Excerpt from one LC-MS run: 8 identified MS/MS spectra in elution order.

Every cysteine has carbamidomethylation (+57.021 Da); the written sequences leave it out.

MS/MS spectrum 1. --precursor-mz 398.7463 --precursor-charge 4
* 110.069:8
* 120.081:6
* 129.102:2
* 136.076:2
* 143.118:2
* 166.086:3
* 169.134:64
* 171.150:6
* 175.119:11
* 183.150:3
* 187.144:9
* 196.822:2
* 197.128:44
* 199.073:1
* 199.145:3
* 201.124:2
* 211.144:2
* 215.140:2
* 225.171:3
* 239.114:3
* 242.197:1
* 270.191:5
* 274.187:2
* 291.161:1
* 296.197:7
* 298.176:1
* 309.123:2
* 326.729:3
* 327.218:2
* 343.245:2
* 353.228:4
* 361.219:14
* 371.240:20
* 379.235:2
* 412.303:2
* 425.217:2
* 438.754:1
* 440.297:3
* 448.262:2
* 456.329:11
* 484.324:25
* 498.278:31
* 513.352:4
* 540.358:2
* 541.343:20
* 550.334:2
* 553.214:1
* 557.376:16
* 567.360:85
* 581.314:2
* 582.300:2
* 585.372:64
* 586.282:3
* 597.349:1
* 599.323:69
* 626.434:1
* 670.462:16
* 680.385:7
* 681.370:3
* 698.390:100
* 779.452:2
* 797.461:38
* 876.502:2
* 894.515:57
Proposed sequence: RITLTLPVVTHSVR, near certain
Peak annotations: imm H (110.069); PV-CO internal (169.134); VV-CO internal (171.150); y1 (175.119); LP-CO internal (183.150); IT-CO internal (187.144); PV internal (197.128); VV internal (199.145); VT internal (201.124); LP internal (211.144); IT internal (215.140); TH internal (239.114); a2 (242.197); b2 (270.191); y2 (274.187); y5-H2O++ (291.161); PVV internal (296.197); a3 (343.245); b3-H2O (353.228); y3 (361.219); b3 (371.240); VTHS internal (425.217); y8-H2O++ (438.754); a4 (456.329); b4 (484.324); y4 (498.278); a5 (557.376); b5-H2O (567.360); y5-H2O (581.314); y5-NH3 (582.300); b5 (585.372); y5 (599.323); y6-H2O (680.385); y6-NH3 (681.370); y6 (698.390); y7-H2O (779.452); y7 (797.461); y8-H2O (876.502); y8 (894.515)

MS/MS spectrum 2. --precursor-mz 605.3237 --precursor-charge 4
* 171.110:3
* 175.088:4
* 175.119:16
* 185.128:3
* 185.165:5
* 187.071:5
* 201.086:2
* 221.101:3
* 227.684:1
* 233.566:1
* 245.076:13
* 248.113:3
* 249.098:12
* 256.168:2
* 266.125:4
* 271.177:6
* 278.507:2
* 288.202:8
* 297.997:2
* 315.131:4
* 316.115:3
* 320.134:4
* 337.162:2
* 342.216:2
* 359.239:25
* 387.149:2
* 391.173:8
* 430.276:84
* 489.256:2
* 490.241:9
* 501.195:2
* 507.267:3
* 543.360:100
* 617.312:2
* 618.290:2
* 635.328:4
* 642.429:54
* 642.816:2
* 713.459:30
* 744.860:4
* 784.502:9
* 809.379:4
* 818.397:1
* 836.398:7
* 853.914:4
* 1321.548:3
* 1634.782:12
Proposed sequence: QHAAVQKELGEGAADEAAVLAALR, near certain
Peak annotations: y1 (175.119); LA internal (185.128); GE internal (187.071); EA internal (201.086); DE internal (245.076); b2-H2O (248.113); b2-NH3 (249.098); b2 (266.125); y2-NH3 (271.177); y2 (288.202); GEGA internal (315.131); ADE internal (316.115); b3-NH3 (320.134); b3 (337.162); y3-NH3 (342.216); y3 (359.239); AADE internal (387.149); b4-NH3 (391.173); y4 (430.276); b5-H2O (489.256); b5-NH3 (490.241); b5 (507.267); y5 (543.360); b6-H2O (617.312); b6 (635.328); y6 (642.429); y7 (713.459); b15-NH3++ (744.860); y8 (784.502); b16-NH3++ (809.379); b16 (1634.782)

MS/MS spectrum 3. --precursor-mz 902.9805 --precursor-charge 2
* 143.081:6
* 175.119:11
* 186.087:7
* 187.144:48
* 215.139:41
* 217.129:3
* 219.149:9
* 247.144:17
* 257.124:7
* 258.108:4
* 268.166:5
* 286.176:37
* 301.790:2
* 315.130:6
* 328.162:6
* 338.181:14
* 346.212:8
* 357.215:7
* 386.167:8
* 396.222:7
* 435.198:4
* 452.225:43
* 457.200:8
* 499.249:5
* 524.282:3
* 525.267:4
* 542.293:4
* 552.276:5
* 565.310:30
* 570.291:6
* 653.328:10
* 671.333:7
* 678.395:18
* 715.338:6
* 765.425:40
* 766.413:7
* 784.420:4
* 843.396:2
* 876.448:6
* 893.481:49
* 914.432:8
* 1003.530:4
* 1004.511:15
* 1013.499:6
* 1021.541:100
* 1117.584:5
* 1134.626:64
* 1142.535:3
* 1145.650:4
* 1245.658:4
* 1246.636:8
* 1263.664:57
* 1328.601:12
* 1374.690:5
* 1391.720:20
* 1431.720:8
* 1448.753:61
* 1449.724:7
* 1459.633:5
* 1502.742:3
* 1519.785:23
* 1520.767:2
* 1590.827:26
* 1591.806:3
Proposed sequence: TIAAGQEIQQSLINYR, near certain
Peak annotations: AA internal (143.081); y1 (175.119); GQ internal (186.087); a2 (187.144); b2 (215.139); QQ internal (257.124); QE internal (258.108); b3-H2O (268.166); b3 (286.176); GQE internal (315.130); AAGQ internal (328.162); y2 (338.181); b4 (357.215); AGQE internal (386.167); b5-H2O (396.222); y3-NH3 (435.198); y3 (452.225); QEIQ internal (499.249); b6-H2O (524.282); b6-NH3 (525.267); b6 (542.293); y4 (565.310); b7-H2O (653.328); b7 (671.333); y5 (678.395); y6 (765.425); b8-H2O (766.413); b8 (784.420); y7 (893.481); y8-H2O (1003.530); y8-NH3 (1004.511); y8 (1021.541); y9 (1134.626); y10-H2O (1245.658); y10-NH3 (1246.636); y10 (1263.664); y11-NH3 (1374.690); y11 (1391.720); y12-NH3 (1431.720); y12 (1448.753); y13 (1519.785); y14 (1590.827)

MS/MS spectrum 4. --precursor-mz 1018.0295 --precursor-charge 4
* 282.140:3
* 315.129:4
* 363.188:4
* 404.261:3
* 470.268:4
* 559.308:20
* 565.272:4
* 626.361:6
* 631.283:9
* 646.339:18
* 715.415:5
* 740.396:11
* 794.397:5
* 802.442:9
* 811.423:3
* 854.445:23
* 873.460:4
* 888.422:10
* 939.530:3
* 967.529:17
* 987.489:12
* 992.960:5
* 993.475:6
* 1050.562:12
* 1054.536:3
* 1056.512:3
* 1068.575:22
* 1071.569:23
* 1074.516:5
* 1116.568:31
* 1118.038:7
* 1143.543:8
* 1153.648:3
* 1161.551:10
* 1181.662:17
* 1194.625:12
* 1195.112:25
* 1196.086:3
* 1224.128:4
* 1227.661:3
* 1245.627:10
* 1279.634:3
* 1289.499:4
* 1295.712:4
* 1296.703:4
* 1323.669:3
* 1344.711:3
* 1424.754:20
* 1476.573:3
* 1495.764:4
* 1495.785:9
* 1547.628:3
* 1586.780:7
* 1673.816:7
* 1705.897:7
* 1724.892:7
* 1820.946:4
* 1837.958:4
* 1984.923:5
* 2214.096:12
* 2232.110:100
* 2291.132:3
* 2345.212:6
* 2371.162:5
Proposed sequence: RLEAGVNNLTLNEAQTLPPSPHDTGVVSSPTNISPVDTK, near certain
Peak annotations: NEA internal (315.129); y3 (363.188); b4 (470.268); y5 (559.308); b6 (626.361); PPSPHD internal (631.283); y6 (646.339); b7 (740.396); b8 (854.445); y8 (873.460); a9 (939.530); b9 (967.529); b10-H2O (1050.562); y10-NH3 (1054.536); b10 (1068.575); y10 (1071.569); y22++ (1116.568); b11 (1181.662); y12 (1245.627); b12 (1295.712); y13 (1344.711); b13 (1424.754); b14 (1495.785); b16 (1724.892); b17-NH3 (1820.946); b17 (1837.958); y22-H2O (2214.096); y22 (2232.110); y23 (2345.212)

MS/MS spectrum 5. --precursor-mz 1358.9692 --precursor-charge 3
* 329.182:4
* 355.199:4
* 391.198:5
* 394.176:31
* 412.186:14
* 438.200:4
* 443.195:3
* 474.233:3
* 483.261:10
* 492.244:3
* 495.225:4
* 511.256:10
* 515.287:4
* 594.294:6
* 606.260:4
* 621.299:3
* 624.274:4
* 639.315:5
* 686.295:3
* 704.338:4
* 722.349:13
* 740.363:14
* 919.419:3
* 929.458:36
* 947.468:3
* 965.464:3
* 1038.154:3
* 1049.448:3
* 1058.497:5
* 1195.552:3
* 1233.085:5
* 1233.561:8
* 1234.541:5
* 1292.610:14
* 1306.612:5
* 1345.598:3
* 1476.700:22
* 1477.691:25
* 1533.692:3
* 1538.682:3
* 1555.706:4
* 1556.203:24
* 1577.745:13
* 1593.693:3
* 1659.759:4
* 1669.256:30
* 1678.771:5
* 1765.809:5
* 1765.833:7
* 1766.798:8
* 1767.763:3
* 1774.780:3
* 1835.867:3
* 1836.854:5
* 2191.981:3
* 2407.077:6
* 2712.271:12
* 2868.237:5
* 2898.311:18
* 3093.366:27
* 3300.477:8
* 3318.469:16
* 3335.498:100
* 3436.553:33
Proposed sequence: FTYVQTPQPDWTFGSGANQLASTTPSPHEPSTEAAEPK, very likely
Peak annotations: VQT internal (329.182); y3-H2O (355.199); YVQ internal (391.198); b3-H2O (394.176); b3 (412.186); PQPD internal (438.200); a4 (483.261); TYVQ internal (492.244); b4 (511.256); y5 (515.287); b5-H2O (621.299); PQPDW internal (624.274); b5 (639.315); b6-H2O (722.349); b6 (740.363); y9 (929.458); b8-H2O (947.468); b8 (965.464); y10 (1058.497); y11 (1195.552); y12 (1292.610); b11-H2O (1345.598); y14 (1476.700); y14 iso1 (1477.691); y30++ (1555.706); y15 (1577.745); y32-NH3++ (1659.759); y16 (1678.771); y17 (1765.833); y18 (1836.854); y27 (2712.271); y28 (2898.311); y30-NH3 (3093.366); y32-NH3 (3318.469); y32 (3335.498); y33 (3436.553)

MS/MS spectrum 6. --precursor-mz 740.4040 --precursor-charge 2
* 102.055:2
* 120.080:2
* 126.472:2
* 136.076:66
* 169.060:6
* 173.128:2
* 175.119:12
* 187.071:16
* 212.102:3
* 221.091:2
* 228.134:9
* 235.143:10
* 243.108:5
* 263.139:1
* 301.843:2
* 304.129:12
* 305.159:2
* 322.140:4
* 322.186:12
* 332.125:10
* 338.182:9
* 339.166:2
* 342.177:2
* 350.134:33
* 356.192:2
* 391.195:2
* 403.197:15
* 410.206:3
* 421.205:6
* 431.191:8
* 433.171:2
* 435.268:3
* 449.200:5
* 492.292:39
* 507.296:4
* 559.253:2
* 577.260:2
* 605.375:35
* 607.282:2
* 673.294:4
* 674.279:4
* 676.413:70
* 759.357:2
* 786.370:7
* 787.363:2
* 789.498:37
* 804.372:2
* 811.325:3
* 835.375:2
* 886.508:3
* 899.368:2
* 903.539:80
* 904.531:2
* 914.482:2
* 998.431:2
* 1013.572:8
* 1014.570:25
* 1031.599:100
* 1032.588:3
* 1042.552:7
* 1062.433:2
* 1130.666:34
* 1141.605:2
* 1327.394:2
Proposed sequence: EGYVQNLALGLFR, near certain
Peak annotations: a1 (102.055); imm F (120.080); imm Y (136.076); b2-H2O (169.060); y1 (175.119); b2 (187.071); GY internal (221.091); VQ internal (228.134); YV-CO internal (235.143); QN internal (243.108); YV internal (263.139); y2-NH3 (305.159); a3 (322.140); y2 (322.186); b3-H2O (332.125); VQN internal (342.177); b3 (350.134); QNL internal (356.192); YVQ internal (391.195); a4 (421.205); b4-H2O (431.191); y3 (435.268); b4 (449.200); y4 (492.292); b5-H2O (559.253); b5 (577.260); y5 (605.375); b6-H2O (673.294); b6-NH3 (674.279); y6 (676.413); b7-H2O (786.370); b7-NH3 (787.363); y7 (789.498); y8-NH3 (886.508); y8 (903.539); y9-NH3 (1014.570); y9 (1031.599); y10 (1130.666)

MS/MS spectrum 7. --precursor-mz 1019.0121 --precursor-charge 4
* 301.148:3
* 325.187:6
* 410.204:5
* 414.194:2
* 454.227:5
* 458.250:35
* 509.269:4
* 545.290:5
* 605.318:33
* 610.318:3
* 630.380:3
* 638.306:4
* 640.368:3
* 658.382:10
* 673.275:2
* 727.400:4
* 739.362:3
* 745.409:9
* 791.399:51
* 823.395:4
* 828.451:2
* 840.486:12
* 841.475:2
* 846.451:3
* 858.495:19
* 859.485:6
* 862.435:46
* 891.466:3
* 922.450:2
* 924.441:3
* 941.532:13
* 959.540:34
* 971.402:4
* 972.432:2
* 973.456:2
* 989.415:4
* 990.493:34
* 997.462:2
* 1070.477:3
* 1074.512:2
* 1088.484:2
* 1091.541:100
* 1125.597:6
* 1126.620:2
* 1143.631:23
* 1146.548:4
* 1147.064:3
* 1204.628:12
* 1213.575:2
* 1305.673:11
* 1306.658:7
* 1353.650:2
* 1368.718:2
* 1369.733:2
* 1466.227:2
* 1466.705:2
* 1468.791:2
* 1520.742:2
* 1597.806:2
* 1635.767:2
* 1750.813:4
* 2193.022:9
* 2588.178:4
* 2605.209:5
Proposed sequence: IDTSKLSITPSPQVENAVAENKDDSQTITQAWFWPR, near certain
Peak annotations: TQA internal (301.148); PQV internal (325.187); PSPQ internal (410.204); PQVE internal (454.227); y3 (458.250); PSPQV internal (509.269); b5 (545.290); y4 (605.318); a6 (630.380); b6-H2O (640.368); b6 (658.382); b7-H2O (727.400); b7 (745.409); y5 (791.399); b8-H2O (840.486); b8-NH3 (841.475); b8 (858.495); y6 (862.435); b17++ (891.466); b9-H2O (941.532); b9 (959.540); y7-NH3 (973.456); y7 (990.493); y8-NH3 (1074.512); y8 (1091.541); b11 (1143.631); y19++ (1146.548); y9 (1204.628); y10 (1305.673); y14 (1750.813); y18 (2193.022)

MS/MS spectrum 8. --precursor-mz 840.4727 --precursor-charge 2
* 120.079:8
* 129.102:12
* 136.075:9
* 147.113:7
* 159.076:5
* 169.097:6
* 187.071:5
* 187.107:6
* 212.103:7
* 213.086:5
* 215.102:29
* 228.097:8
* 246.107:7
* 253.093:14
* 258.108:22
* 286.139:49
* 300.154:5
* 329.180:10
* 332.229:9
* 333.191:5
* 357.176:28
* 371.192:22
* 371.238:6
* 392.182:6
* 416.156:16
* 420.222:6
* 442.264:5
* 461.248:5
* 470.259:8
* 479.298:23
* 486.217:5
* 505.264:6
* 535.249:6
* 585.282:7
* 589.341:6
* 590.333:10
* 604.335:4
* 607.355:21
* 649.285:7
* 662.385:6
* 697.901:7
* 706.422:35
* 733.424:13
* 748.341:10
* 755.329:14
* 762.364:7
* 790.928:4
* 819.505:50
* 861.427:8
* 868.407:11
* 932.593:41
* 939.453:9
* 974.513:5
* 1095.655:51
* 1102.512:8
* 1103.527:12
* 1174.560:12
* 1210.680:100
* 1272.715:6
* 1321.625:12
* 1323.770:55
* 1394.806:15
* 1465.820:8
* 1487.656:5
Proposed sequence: VDAALDYLLVQFGKK, near certain
Peak annotations: imm F (120.079); y1-H2O (129.102); imm Y (136.075); y1 (147.113); DA-CO internal (159.076); DA internal (187.071); a2 (187.107); b2 (215.102); DAA internal (258.108); b3 (286.139); ALD internal (300.154); a4 (329.180); y3 (332.229); FGK internal (333.191); b4 (357.176); DAAL internal (371.192); LDY internal (392.182); a5 (442.264); QFGK internal (461.248); b5 (470.259); y4 (479.298); LDYL internal (505.264); b6 (585.282); y5-NH3 (590.333); y5 (607.355); y11++ (662.385); y12++ (697.901); y6 (706.422); y13++ (733.424); b7 (748.341); y14++ (790.928); y7 (819.505); b8 (861.427); y8 (932.593); b9 (974.513); y9 (1095.655); y10 (1210.680); y11 (1323.770); y12 (1394.806); y13 (1465.820)

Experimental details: Sampled organism(s): Sordaria macrospora. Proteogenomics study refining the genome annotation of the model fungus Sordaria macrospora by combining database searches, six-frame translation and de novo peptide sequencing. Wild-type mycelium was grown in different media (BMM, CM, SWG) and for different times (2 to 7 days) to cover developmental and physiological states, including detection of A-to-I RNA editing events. Conditions of this sample: strain: R19027 (wild type); genotype: wild type; genome: PRJNA391581; material: mycelium; time: 7 days; medium: BMM liquid medium; method: trypsin digestion, pH 8. The proteins were cleaved with trypsin.